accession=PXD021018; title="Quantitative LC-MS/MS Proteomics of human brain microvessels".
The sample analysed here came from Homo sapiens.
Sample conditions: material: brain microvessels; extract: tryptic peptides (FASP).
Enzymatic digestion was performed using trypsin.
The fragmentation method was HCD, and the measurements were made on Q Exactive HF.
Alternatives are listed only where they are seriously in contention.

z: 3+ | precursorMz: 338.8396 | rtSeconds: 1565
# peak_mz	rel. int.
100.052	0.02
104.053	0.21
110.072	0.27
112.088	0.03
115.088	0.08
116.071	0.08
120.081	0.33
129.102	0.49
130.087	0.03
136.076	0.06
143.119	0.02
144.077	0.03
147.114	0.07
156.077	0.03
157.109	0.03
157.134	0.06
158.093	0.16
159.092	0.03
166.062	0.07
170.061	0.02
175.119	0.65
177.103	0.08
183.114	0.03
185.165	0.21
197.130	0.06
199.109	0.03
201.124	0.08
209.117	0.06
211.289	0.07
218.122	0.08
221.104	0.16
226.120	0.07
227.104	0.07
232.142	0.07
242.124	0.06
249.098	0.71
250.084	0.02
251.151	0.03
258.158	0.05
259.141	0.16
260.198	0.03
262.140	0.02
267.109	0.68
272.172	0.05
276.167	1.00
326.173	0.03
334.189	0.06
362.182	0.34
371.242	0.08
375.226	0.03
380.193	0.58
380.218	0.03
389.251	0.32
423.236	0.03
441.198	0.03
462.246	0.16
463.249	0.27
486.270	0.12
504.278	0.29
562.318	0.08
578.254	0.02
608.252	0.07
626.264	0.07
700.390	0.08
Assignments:
| m/z | ion |
|---|---|
| 175.119 | y1 +R |
| 276.167 | y2 +T |
| 389.251 | y3 +L |
| 504.278 | y4 +D |
| 267.109 | b2 +EH |
| 380.193 | b3 +I |
| 626.264 | b5 +MD |
| 157.109 | y1-H2O |
| 158.093 | y1-NH3 |
| 258.158 | y2-H2O |
| 259.141 | y2-NH3 |
| 371.242 | y3-H2O |
| 486.270 | y4-H2O |
| 249.098 | b2-H2O |
| 362.182 | b3-H2O |
| 608.252 | b5-H2O |
| 251.151 | int HI |
| 104.053 | imm(M) |
| 110.072 | imm(H) |
| 112.088 | imm(R-NH3) |
Call: EHIMDLTR
Confidence in the match: 99%
Other contenders: none
Modified residues: none | Chemical formula: C42H71N13O14S | Monoisotopic mass: 1013.4964 Da | Mass error: +0.5 ppm | Explained intensity: 63% | From protein: Cytoplasmic dynein 1 heavy chain 1 (DYNC1H1, Q14204) | Neutral mass: 1013.497 Da